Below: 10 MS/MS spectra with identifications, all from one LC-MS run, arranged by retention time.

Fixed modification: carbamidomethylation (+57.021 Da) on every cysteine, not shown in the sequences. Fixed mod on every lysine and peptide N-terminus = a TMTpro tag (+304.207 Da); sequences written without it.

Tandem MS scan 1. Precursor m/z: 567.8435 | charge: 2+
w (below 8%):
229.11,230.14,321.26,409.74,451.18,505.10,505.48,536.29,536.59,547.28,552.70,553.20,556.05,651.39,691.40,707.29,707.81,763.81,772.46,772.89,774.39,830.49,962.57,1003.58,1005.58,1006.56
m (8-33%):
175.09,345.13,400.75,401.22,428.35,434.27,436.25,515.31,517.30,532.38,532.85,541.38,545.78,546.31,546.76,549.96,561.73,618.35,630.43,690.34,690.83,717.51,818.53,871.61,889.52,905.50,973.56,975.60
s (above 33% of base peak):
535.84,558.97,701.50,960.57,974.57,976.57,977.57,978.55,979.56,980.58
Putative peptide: EAIVTAAR
Conf.: 0.99
Lower-ranked matches: none
Mods: only the fixed ones; Share of listed intensity explained: 25%; Taxon: Streptomyces formicae; Order not shown by the fragments: none
Matched peaks: {"175.09": "y1", "229.11": "y2-NH3", "401.22": "y4-NH3", "434.27": "b1", "517.30": "y5", "558.97": "prec-H2O^2", "618.35": "b3", "630.43": "y6", "701.50": "y7", "717.51": "b4", "818.53": "b5", "871.61": "b6-H2O", "889.52": "b6", "960.57": "b7"}

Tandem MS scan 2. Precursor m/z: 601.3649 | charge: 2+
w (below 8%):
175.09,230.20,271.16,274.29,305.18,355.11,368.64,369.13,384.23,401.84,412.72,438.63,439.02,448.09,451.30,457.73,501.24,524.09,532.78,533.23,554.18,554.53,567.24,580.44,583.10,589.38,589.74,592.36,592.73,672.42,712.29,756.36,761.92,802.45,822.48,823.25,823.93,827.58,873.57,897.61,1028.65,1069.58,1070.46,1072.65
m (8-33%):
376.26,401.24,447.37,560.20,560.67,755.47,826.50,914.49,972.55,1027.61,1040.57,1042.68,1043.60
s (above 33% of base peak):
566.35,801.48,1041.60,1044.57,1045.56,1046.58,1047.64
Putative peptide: AAPQEILR
Conf.: 0.99
Lower-ranked matches: none
Mods: only the fixed ones; Share of listed intensity explained: 29%; Taxon: Streptomyces formicae; Order not shown by the fragments: P3-Q4
Matched peaks: {"175.09": "y1", "271.16": "y2-NH3", "376.26": "b1", "384.23": "y3-NH3", "401.24": "y3", "447.37": "b2", "592.36": "prec-H2O^2", "672.42": "b4", "755.47": "y6", "756.36": "y6 iso1", "801.48": "b5", "802.45": "b5 iso1", "826.50": "y7", "827.58": "y7 iso1", "914.49": "b6", "1027.61": "b7", "1028.65": "b7 iso1"}

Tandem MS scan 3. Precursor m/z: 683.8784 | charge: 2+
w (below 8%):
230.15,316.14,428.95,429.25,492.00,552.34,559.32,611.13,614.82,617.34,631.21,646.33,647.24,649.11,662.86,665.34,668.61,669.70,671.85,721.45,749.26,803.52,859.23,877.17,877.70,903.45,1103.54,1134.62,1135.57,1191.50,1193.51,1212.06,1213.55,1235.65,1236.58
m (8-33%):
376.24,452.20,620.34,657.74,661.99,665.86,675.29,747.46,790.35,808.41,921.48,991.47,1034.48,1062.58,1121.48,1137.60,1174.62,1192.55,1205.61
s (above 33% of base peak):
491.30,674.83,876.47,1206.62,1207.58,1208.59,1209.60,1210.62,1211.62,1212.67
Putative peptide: ADETSLLSAR
Conf.: 0.99
Lower-ranked matches: none
Mods: only the fixed ones; Share of listed intensity explained: 36%; Taxon: Streptomyces formicae; Order not shown by the fragments: none
Matched peaks: {"316.14": "y3-NH3", "376.24": "b1", "429.25": "y4-NH3", "491.30": "b2", "559.32": "y5", "620.34": "b3", "646.33": "y6", "674.83": "prec-H2O^2", "721.45": "b4", "747.46": "y7", "790.35": "b5-H2O", "808.41": "b5", "876.47": "y8", "903.45": "b6-H2O", "921.48": "b6", "991.47": "y9", "1034.48": "b7", "1103.54": "b8-H2O", "1121.48": "b8", "1174.62": "b9-H2O", "1192.55": "b9", "1193.51": "b9 iso1"}

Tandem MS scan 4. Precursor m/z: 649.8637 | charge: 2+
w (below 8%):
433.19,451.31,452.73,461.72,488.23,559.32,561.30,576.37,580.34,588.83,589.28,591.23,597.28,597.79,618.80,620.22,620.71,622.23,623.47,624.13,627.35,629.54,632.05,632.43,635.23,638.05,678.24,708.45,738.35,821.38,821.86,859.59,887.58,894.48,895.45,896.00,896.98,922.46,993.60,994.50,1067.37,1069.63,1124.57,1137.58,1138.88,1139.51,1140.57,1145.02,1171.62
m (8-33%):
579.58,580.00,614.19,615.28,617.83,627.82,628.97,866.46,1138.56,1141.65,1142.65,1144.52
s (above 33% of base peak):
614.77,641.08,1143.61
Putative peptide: QQFITAMR
Conf.: 0.90
Lower-ranked matches: none
Mods: only the fixed ones; Share of listed intensity explained: 16%; Taxon: Streptomyces formicae; Order not shown by the fragments: none
Matched peaks: {"433.19": "b1", "561.30": "b2", "591.23": "y5", "641.08": "prec-H2O^2", "708.45": "b3", "738.35": "y6", "821.38": "b4", "866.46": "y7", "922.46": "b5", "993.60": "b6", "1124.57": "b7"}

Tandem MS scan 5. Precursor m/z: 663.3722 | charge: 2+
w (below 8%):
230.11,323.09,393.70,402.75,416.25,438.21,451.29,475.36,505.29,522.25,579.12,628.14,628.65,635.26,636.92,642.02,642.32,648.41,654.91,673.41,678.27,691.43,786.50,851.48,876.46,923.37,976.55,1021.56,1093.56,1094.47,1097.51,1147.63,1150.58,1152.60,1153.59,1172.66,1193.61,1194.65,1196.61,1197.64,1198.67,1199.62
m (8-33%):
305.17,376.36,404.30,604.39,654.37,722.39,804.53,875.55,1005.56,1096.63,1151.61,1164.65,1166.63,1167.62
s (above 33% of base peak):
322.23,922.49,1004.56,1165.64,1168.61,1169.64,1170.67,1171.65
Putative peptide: VAESLAEFR
Conf.: 0.99
Lower-ranked matches: none
Mods: only the fixed ones; Share of listed intensity explained: 52%; Taxon: Streptomyces formicae; Order not shown by the fragments: none
Matched peaks: {"305.17": "y2-NH3", "322.23": "y2", "376.36": "a1", "404.30": "b1", "451.29": "y3", "475.36": "b2", "522.25": "y4", "604.39": "b3", "654.37": "prec-H2O^2", "673.41": "b4-H2O", "691.43": "b4", "722.39": "y6", "786.50": "b5-H2O", "804.53": "b5", "851.48": "y7", "875.55": "b6", "876.46": "b6 iso1", "922.49": "y8", "923.37": "y8 iso1", "976.55": "a7", "1004.56": "b7", "1005.56": "b7 iso1", "1151.61": "b8", "1152.60": "b8 iso1"}

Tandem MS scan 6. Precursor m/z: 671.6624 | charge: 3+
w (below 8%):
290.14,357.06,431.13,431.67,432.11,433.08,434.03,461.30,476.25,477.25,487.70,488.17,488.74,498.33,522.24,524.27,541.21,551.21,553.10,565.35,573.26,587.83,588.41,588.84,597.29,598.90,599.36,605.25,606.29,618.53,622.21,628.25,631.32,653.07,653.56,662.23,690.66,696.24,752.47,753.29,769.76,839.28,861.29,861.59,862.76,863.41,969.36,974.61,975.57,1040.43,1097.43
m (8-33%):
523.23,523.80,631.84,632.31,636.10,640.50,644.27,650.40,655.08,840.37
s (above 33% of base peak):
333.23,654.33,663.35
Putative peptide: LAENELAESFEDADR
Conf.: 0.90
Lower-ranked matches: none
Mods: only the fixed ones; Share of listed intensity explained: 10%; Taxon: Streptomyces formicae; Order not shown by the fragments: L1-E5, D12-A13, D14-R15
Matched peaks: {"290.14": "y2", "461.30": "a2", "476.25": "y4", "523.80": "b7^2", "605.25": "y5", "632.31": "y11-H2O^2", "752.47": "y6", "839.28": "y7", "861.59": "b5", "974.61": "b6"}

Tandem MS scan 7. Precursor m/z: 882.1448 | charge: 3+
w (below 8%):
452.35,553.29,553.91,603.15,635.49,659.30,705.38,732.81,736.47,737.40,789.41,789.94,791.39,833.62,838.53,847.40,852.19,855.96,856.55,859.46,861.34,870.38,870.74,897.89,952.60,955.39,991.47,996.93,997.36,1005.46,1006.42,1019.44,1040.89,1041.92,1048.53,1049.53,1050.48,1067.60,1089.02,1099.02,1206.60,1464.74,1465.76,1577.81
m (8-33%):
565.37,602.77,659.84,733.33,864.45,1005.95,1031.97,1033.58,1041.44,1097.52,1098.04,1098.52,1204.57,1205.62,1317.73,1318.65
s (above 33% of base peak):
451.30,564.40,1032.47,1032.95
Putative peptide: EDLEEQGVIFLDTDTALK
Conf.: 0.99
Lower-ranked matches: none
Mods: only the fixed ones; Share of listed intensity explained: 56%; Order not shown by the fragments: E1-E4, E5-V8, T13-D14
Matched peaks: {"451.30": "y1", "452.35": "y1 iso1", "564.40": "y2", "565.37": "y2 iso1", "602.77": "b8^2", "635.49": "y3", "659.84": "b9^2", "733.33": "b10^2", "736.47": "y4", "737.40": "y4 iso1", "789.41": "b11^2", "791.39": "b4", "952.60": "y6", "1005.95": "b15^2", "1032.47": "b16-H2O^2", "1041.44": "b16^2", "1049.53": "y7-H2O", "1050.48": "y7-H2O iso1", "1067.60": "y7", "1098.04": "b17^2", "1204.57": "b8", "1317.73": "b9", "1464.74": "b10", "1577.81": "b11"}

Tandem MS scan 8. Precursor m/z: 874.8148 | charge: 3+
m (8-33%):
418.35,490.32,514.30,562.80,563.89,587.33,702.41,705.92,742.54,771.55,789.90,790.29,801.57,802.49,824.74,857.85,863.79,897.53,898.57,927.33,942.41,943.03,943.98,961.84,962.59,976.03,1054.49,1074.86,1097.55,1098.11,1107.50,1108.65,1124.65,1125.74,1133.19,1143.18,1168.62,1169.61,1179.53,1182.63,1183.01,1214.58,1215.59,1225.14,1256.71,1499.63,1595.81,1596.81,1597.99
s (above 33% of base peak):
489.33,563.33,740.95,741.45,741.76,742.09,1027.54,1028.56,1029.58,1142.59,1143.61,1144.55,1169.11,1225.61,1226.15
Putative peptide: IAPPTINIENLDPEVDADIIR
Conf.: 0.90
Lower-ranked matches: none
Mods: only the fixed ones; Share of listed intensity explained: 28%; Taxon: Streptomyces formicae; Order not shown by the fragments: P3-I6, N7-I8, E9-L11, P13-E14, A17-I19
Matched peaks: {"418.35": "b1", "489.33": "b2", "514.30": "y9^2", "562.80": "y10-H2O^2 or b8^2", "587.33": "y5", "702.41": "y6", "740.95": "b11^2", "801.57": "y7", "863.79": "y15^2", "897.53": "b6", "1027.54": "y9", "1124.65": "b8", "1142.59": "y10", "1168.62": "b19^2", "1225.14": "b20^2", "1595.81": "b12"}

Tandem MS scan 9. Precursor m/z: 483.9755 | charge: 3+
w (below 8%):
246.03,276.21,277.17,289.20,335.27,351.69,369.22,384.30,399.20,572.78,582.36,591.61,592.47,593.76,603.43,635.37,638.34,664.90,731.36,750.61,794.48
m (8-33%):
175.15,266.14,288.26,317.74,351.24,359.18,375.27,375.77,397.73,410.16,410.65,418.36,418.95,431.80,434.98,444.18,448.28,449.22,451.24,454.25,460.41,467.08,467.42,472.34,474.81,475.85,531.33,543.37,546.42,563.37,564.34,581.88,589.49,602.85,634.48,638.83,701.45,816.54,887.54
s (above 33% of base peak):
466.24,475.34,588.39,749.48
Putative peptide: TLAFGLALLAR
Conf.: 0.90
Lower-ranked matches: none
Mods: only the fixed ones; Share of listed intensity explained: 23%; Order not shown by the fragments: T1-L2, A3-G5
Matched peaks: {"175.15": "y1", "246.03": "y2", "359.18": "y3", "397.73": "b5^2", "454.25": "b6^2 or y4-H2O", "466.24": "y9^2", "472.34": "y4", "543.37": "y5", "546.42": "b8^2", "602.85": "b9^2", "794.48": "b5"}

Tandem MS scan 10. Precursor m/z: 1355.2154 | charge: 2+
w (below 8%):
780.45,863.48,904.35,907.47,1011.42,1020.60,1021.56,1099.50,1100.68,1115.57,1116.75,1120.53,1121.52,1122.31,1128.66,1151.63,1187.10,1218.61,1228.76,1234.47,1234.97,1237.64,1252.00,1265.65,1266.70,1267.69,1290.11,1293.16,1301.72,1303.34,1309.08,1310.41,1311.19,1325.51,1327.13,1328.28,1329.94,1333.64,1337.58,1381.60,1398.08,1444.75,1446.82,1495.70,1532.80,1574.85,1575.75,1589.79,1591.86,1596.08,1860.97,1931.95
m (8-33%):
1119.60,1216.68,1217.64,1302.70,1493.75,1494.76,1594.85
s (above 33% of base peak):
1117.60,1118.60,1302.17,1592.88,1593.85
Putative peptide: DSATEVLTGSDLVPGLADALAATFA
Conf.: 0.90
Lower-ranked matches: none
Mods: only the fixed ones; Share of listed intensity explained: 50%; Taxon: Streptomyces formicae; Order not shown by the fragments: D1-V6, L7-T8, G9-S10, D11-L12, P14-A25
Matched peaks: {"780.45": "a5", "907.47": "b6", "1099.50": "y12-H2O", "1100.68": "y12-H2O iso1", "1117.60": "y12", "1118.60": "y12 iso1", "1121.52": "b8", "1216.68": "y13", "1237.64": "a10", "1265.65": "b10", "1266.70": "b10 iso1", "1444.75": "y15", "1493.75": "b12", "1494.76": "b12 iso1", "1574.85": "b13-H2O", "1592.88": "b13"}

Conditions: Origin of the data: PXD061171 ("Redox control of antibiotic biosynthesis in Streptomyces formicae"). The material is from Streptomyces formicae. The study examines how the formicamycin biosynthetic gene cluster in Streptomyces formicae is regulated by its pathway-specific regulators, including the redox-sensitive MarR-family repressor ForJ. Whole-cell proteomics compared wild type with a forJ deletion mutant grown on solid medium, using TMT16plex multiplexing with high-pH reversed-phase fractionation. Sample details: material: whole-cell biomass; medium: SFM agar; time: 5 days growth. Peptides were generated by digestion with trypsin. Tandem mass spectra were obtained on Orbitrap Eclipse by means of CID fragmentation. Fragments were measured at unit resolution, so match them within 0.5 m/z.